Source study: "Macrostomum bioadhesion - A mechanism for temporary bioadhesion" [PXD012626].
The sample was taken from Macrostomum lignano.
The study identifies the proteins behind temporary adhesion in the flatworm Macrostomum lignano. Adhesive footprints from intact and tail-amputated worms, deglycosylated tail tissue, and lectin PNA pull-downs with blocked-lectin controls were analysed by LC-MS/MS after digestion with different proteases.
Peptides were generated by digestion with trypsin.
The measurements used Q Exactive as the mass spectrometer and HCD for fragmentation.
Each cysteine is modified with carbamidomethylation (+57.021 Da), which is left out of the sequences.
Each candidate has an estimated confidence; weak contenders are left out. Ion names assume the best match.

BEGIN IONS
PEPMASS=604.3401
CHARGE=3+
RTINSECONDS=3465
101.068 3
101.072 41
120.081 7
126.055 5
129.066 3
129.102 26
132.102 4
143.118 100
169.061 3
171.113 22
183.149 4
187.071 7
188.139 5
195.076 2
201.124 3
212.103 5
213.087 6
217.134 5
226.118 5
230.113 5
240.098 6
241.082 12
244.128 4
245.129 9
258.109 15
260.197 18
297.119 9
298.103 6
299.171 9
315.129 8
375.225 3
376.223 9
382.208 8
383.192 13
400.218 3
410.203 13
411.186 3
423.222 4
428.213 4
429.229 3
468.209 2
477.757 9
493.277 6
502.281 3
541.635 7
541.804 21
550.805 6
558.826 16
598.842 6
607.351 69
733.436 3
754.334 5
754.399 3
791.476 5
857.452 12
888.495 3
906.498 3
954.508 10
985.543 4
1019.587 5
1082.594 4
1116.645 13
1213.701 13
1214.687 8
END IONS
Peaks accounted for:
132.102: y1 +L
260.197: y2 +K
375.225: y3 +D
791.476: y6 +RFL
906.498: y7 +D
1019.587: y8 +L
1116.645: y9 +P
558.826: y9²⁺
1213.701: y10 +P
607.351: y10²⁺
171.113: b2 +GL
299.171: b3 +Q
428.213: b4 +E
598.842: y10-NH3²⁺
410.203: b4-H2O
411.186: b4-NH3
468.209: b5-NH3
888.495: b9-NH3
143.118: a2
400.218: a4
169.061: int EG-H2O
187.071: int EG
230.113: int QE-CO
240.098: int QE-H2O
244.128: int DK
258.109: int QE
297.119: int QEG-H2O
315.129: int QEG
423.222: int PPLD
101.072: imm. Q
120.081: imm. F
Possible peptides:
* GLQEGIPPLDRFLDKL: 99%
PTMs: none
Formula: C83H135N21O24
Theoretical neutral mass: 1809.9989 Da
Error: -0.2 ppm
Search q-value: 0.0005
Precursor neutral mass: 1809.998 Da